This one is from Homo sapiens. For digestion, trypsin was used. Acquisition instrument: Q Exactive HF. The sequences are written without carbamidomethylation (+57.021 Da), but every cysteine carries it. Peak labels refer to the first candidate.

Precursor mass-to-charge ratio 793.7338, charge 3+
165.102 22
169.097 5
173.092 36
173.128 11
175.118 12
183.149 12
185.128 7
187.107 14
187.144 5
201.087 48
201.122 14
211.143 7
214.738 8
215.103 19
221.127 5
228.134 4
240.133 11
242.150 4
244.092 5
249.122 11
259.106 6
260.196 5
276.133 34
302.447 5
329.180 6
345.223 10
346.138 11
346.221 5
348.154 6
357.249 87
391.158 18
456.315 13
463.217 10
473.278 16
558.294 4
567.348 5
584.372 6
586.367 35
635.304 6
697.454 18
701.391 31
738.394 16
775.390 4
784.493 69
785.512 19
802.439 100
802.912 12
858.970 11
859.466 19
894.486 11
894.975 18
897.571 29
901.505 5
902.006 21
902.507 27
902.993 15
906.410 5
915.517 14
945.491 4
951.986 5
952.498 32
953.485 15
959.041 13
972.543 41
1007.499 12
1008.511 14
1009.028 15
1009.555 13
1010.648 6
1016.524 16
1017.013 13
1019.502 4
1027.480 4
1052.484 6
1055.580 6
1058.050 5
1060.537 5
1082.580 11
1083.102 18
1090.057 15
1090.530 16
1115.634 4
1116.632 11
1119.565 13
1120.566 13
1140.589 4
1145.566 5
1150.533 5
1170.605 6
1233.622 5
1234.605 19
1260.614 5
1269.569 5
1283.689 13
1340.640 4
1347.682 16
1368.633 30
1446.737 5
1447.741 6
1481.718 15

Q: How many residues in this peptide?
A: It has 21 residues.

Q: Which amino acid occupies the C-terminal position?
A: R, arginine.

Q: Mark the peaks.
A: y1 +R (175.12), y3 +GL (345.22), y4 +Q (473.28), y5 +L (586.37), y6 +D (701.39), y7 +T (802.44), y8 +I (915.52), y9 +G (972.54), y10 +M[+15.9949] (1119.57), y11 +N[+0.9840] (1234.61), y12 +L (1347.68), y13++ +K (738.39), y14++ +E (802.91), y15++ +L (859.47), y16++ +A (894.98), y17++ +D (952.50), y18++ +Q (1016.52), y19++ +F (1090.06), b2 +AE (201.09), b3 +F (348.15), b10 (1145.57), b11 +N[+0.9840] (1260.61), y10-CH4SO (1055.58), y11-CH4SO (1170.61), y12-CH4SO (1283.69), y18-H2O++ (1007.50), y19-CH4SO++ (1058.05), a2 (173.09), int(FQD) (391.16), y10 iso1 (1120.57)

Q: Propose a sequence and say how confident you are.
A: AEFQDALEKLN[+0.9840]M[+15.9949]GITDLQGLR - 99%

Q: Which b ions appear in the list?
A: b2, b3, b10 and b11.